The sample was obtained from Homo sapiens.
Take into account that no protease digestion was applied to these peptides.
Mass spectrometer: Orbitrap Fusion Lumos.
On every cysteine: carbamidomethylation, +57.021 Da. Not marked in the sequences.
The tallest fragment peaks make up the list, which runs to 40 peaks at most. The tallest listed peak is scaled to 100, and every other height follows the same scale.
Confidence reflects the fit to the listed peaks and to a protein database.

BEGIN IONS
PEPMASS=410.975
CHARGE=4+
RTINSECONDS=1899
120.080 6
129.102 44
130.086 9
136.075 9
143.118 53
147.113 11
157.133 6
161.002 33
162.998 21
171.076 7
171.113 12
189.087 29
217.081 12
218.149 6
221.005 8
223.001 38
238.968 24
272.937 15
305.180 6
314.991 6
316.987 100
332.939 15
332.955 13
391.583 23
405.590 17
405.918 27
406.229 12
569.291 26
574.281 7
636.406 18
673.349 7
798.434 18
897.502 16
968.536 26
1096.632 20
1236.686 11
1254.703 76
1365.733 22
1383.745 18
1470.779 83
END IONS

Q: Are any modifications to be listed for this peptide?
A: No modifications to list.

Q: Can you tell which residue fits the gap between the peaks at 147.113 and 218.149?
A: Taking the difference yields 71.036, in agreement with alanine (A), residue mass 71.037.

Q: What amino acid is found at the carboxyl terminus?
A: The residue is lysine (K).

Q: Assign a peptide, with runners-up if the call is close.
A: AVSEGTKAVTKYTSAK
Certainty: secure
Close rivals: none

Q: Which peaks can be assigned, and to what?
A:
129.10 → y1-H2O
130.09 → y1-NH3
136.08 → Y immonium
143.12 → a2
147.11 → y1
171.08 → internal TS-H2O
171.11 → b2
189.09 → internal TS
217.08 → internal SE
218.15 → y2
305.18 → y3
406.23 → y4
569.29 → y5
673.35 → b7
798.43 → y7
897.50 → y8
968.54 → y9
1096.63 → y10
1236.69 → y12-H2O
1254.70 → y12
1365.73 → y13-H2O
1383.75 → y13
1470.78 → y14